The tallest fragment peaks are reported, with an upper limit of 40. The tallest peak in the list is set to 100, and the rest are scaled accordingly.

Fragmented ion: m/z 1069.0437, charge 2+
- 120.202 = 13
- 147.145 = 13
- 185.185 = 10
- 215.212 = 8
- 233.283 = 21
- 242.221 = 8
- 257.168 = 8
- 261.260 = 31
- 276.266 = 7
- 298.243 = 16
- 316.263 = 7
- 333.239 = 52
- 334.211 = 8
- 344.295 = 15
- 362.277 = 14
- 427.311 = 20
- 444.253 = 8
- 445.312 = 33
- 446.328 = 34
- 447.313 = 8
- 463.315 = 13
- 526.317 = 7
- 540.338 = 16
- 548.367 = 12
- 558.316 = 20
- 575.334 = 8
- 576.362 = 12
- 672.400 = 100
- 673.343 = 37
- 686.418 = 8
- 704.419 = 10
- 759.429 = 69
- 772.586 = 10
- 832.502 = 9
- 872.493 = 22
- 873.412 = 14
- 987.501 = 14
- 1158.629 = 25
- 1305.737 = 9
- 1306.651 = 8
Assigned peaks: 987.501 y(9); 334.211 a(3)
Call: FLTTLQQFGNDISPEIGEK
Conf.: toss-up, 60%
Not ruled out: other (toss-up, 40%)
Neutral mass: 2136.073 Da

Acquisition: Recorded for this sample: run type: standard. Fragmented by HCD. Sample: chemically synthesised peptides.